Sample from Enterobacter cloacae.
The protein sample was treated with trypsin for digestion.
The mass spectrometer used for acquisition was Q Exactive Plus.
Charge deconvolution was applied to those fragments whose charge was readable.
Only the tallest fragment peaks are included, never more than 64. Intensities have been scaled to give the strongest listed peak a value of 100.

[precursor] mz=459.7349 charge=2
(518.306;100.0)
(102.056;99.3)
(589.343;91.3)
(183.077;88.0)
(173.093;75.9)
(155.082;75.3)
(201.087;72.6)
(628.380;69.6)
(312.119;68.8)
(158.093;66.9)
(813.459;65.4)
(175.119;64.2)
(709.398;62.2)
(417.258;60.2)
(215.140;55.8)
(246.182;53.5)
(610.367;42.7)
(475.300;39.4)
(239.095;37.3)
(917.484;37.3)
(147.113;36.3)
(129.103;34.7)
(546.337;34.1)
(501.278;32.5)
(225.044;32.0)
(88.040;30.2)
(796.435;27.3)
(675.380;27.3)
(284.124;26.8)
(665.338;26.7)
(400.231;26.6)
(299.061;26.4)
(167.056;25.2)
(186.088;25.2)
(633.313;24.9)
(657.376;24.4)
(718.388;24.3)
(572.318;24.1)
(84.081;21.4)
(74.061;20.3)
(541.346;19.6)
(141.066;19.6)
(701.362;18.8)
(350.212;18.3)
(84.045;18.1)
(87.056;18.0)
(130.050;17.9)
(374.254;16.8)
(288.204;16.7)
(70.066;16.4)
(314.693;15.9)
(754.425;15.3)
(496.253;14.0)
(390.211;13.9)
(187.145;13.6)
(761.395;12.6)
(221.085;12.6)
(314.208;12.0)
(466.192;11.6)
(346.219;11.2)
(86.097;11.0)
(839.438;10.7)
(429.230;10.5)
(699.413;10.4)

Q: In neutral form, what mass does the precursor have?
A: Result 917.455 Da; calc: (m/z − 1.00728) × 2.

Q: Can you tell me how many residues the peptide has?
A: Residues: 8.

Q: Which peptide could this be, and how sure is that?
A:
1. EAEATAK(carb)R - 90%

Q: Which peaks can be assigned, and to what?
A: 175.119 -> y1; 346.219 -> y2; 417.258 -> y3; 518.306 -> y4; 589.343 -> y5; 718.388 -> y6; 201.087 -> b2; 158.093 -> y1-17; 400.231 -> y3-17; 501.278 -> y4-17; 572.318 -> y5-17; 701.362 -> y6-17; 183.077 -> b2-18; 312.119 -> b3-18; 102.056 -> a1; 173.093 -> a2; 74.061 -> imm(T); 84.045 -> imm(E-18)

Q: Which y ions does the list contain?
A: y1, y2, y3, y4, y5 and y6.

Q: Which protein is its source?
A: Translation initiation factor IF-2 (infB_1, A0A377LUL9), residues 120 to 127 (shared; other genes: 1).

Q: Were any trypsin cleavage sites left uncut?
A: It has none.

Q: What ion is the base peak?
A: m/z 518.306 = y4; the last 4 residues (TAKR), charge 1+.